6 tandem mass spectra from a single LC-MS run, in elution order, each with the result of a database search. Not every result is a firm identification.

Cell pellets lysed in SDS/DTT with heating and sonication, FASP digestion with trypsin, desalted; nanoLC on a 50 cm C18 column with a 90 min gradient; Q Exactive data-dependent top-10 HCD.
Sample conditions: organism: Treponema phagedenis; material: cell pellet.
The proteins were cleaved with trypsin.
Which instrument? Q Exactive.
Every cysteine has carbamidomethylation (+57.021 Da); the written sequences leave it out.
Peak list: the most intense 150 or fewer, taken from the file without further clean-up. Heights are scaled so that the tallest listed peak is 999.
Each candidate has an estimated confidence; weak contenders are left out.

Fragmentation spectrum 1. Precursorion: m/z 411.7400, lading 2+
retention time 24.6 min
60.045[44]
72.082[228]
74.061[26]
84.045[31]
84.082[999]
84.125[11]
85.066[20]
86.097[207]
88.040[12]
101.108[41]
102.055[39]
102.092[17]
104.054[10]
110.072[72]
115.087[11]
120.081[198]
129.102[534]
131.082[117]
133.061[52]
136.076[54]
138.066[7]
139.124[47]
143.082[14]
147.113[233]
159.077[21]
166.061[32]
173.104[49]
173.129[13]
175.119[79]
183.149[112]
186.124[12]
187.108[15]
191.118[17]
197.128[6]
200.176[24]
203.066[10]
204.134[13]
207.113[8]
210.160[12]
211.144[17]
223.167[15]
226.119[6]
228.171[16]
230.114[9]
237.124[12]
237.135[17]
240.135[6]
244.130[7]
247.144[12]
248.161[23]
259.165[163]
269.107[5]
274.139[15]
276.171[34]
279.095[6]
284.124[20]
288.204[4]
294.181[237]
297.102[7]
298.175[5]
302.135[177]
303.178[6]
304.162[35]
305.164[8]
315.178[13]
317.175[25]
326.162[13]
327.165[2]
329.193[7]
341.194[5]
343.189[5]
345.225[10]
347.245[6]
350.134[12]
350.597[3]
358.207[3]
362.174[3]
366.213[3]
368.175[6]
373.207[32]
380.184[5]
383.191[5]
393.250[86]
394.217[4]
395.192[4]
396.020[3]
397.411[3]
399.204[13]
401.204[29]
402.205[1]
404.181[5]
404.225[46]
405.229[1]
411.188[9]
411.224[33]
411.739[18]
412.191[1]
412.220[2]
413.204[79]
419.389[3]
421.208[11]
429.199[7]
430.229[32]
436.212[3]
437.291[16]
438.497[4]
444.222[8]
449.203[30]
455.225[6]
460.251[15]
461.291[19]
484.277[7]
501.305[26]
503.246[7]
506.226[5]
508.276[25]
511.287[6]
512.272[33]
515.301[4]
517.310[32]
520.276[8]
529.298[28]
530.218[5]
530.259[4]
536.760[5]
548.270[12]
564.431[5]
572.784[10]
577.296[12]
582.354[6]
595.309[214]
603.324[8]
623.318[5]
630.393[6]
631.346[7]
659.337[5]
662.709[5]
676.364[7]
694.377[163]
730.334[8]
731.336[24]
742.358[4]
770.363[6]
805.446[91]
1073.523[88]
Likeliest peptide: KDSVFVK [0.45]
Peak assignments:
ion	m/z
K-NH3 immonium	84.082
y1-H2O	129.102
y1	147.113
V immonium	72.082
F immonium	120.081
y6	694.377
y3	393.250
S immonium	60.045
a1	101.108
b4	430.229
precursor 2+	411.739
y2-H2O	228.171
D immonium	88.040
b5	577.296
b6	676.364
b2	244.130
b2-H2O	226.119
b6-NH3	659.337

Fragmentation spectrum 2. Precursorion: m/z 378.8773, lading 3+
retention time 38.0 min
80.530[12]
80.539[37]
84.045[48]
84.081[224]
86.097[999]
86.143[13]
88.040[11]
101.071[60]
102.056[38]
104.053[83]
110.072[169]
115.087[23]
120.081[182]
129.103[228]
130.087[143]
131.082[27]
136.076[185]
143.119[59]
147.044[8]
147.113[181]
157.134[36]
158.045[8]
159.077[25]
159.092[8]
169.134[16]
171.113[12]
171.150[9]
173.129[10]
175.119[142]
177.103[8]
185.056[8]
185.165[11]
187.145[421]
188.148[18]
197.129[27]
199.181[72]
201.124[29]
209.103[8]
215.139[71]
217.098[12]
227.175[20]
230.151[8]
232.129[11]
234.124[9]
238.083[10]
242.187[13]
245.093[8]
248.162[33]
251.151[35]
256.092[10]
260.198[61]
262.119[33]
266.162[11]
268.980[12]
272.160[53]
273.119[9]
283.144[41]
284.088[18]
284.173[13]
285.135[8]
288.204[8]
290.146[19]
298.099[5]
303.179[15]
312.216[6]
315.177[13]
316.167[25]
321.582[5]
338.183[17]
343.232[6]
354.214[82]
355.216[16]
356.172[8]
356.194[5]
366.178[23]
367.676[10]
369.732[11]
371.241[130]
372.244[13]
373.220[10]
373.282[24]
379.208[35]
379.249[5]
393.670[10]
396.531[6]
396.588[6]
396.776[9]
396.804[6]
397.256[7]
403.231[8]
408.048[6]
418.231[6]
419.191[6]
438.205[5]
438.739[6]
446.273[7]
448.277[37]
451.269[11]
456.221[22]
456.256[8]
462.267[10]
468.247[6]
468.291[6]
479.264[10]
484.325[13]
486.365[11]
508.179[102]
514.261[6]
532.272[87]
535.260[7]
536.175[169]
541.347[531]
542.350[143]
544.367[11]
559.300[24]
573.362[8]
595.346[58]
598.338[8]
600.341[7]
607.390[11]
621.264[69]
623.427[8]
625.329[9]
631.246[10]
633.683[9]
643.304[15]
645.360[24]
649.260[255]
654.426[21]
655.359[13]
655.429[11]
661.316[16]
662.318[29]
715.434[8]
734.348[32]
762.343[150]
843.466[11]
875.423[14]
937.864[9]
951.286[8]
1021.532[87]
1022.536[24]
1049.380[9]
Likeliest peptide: no confident match
A peptide near this m/z would explain some peaks: TLGIPVR, 2+, precursor 378.24. Ions: y1 175.119, b2 215.139, b3 272.160, y3 371.241, y4 484.325, y5 541.347, y6 654.426

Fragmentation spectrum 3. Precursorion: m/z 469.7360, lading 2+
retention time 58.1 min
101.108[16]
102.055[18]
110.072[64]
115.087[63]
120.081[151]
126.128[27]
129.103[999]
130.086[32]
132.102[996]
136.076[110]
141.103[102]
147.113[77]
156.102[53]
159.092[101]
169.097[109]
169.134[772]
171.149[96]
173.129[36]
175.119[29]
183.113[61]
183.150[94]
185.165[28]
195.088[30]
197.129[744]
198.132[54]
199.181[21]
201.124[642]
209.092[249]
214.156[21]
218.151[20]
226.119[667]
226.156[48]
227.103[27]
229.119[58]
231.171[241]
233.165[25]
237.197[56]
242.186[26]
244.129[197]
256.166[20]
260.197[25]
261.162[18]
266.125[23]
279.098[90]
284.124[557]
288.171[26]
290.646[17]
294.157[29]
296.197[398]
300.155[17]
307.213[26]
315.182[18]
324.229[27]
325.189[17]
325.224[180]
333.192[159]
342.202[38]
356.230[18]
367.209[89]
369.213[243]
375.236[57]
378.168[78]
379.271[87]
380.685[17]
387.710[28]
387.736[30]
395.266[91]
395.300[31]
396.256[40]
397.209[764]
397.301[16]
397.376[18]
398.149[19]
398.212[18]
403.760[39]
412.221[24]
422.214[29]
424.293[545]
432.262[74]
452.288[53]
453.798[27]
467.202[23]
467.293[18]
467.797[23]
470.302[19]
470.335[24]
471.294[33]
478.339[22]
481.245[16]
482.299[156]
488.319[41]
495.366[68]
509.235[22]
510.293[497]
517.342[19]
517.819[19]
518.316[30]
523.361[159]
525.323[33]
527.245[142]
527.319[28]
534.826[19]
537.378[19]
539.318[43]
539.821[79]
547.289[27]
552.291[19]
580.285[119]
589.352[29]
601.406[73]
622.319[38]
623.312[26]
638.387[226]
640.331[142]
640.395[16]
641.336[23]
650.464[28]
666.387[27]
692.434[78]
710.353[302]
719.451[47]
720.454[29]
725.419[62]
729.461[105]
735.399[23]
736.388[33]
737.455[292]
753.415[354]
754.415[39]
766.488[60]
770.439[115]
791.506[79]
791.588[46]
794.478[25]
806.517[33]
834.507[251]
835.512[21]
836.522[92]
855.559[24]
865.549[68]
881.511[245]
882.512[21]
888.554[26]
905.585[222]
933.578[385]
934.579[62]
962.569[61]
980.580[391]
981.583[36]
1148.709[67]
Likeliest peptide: DIYDVWK [0.80]
Peak assignments:
ion	m/z
y1-H2O	129.103
a2	201.124
y5	710.353
y2	333.192
Y immonium	136.076
W immonium	159.092
y1	147.113
y3	432.262
b2	229.119
y1-NH3	130.086
y4	547.289
y6 2+	412.221
y2-H2O	315.182
K immonium	101.108
Probable second peptide in the scan: HQSNLVQLILSR, 3+, precursor 469.94. Ions: y1 175.119, b2 266.125, y3 375.236, b4 467.202, y4 488.319, b5 580.285, y5 601.406, y6 729.461

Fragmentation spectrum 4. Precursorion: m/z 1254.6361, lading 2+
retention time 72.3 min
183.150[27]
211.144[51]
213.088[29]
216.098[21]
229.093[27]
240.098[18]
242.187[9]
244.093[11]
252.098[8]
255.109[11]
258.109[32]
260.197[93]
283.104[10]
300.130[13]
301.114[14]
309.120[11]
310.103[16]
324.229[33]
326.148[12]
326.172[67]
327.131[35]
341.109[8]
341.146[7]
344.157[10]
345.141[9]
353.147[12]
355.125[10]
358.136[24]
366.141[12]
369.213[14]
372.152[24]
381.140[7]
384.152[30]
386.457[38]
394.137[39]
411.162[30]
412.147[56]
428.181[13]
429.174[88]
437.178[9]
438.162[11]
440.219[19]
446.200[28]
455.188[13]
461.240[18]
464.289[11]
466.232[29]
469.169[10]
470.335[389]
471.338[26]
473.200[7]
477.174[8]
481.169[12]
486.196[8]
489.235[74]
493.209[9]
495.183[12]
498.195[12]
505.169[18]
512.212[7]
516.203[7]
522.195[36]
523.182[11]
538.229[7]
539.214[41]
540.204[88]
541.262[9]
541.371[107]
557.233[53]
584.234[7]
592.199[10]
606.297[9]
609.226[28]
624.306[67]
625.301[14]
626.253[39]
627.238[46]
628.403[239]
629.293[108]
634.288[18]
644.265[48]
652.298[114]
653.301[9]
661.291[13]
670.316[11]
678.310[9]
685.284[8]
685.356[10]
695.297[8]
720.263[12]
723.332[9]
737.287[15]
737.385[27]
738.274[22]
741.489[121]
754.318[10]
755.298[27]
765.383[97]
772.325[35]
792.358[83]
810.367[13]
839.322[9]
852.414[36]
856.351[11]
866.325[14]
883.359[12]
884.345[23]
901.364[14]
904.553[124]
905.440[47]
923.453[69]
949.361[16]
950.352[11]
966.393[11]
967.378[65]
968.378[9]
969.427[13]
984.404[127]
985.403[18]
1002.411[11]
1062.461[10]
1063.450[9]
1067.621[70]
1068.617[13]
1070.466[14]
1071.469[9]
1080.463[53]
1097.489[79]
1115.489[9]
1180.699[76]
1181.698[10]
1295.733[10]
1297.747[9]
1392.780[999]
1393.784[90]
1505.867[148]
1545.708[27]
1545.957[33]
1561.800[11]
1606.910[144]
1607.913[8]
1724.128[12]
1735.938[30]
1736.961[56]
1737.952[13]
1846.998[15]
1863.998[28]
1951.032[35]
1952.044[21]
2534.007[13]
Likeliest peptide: no reliable match
A peptide near this m/z would explain some peaks: AGGNEQSQETIPDLYYISAPILK, 2+, precursor 1254.14. Ions: y2 260.197, b4 300.130, b5 429.174, y4 470.335, y5 541.371, b6 557.233, y6 628.403, b7 644.265, y7 741.489, b8 772.325, b9 901.364, y8 904.553, b10 1002.411, y9 1067.621, y10 1180.699, y11 1295.733, y12 1392.780, y13 1505.867, y14 1606.910, y17 1951.032

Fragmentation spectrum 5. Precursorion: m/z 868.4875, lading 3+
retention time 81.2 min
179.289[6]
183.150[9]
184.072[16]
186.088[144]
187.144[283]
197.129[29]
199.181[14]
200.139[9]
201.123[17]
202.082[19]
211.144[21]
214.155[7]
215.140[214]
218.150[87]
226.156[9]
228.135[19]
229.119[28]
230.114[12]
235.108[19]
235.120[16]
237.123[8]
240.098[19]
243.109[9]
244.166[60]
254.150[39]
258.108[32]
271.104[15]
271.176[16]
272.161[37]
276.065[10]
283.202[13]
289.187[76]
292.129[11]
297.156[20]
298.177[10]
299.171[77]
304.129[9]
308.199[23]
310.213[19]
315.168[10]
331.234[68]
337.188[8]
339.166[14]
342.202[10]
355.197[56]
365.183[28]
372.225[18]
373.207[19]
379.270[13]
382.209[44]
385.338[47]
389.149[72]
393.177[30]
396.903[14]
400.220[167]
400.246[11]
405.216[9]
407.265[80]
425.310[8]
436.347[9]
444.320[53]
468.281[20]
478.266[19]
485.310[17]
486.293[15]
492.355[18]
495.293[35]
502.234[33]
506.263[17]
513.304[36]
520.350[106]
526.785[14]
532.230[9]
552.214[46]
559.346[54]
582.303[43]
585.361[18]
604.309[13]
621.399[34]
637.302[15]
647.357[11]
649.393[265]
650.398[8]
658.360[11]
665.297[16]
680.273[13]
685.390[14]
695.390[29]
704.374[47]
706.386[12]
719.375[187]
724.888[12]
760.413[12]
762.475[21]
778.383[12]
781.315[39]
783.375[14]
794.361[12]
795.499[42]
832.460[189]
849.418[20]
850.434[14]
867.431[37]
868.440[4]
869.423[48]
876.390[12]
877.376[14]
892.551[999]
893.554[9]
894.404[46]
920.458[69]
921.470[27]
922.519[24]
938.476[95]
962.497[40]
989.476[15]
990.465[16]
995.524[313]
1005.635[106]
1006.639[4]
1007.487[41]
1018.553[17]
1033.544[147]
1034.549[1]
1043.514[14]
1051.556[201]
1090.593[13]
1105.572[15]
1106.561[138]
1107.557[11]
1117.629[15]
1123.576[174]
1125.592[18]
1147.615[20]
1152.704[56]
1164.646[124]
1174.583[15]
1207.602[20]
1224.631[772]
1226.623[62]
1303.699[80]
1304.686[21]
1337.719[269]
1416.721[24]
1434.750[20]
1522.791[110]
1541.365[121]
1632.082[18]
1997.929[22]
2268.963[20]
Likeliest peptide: unassigned
A peptide near this m/z would explain some peaks: TLGQITQYLCDIIAK, 2+, precursor 868.97. Ions: b2 215.140, y2 218.150, b3 272.161, y3 331.234, b4 400.220, y4 444.320, b5 513.304, y5 559.346, y6 719.375, y7 832.460, y8 995.524, b9 1018.553, y9 1123.576, y10 1224.631, y11 1337.719, y13 1522.791

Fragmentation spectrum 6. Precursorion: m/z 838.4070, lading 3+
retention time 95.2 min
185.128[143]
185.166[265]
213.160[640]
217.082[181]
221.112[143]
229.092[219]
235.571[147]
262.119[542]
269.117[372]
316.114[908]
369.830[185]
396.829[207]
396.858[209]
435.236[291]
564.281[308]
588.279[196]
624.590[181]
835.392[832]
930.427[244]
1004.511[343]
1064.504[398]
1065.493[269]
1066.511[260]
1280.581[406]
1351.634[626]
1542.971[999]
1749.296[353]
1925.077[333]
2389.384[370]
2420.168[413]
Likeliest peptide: no reliable match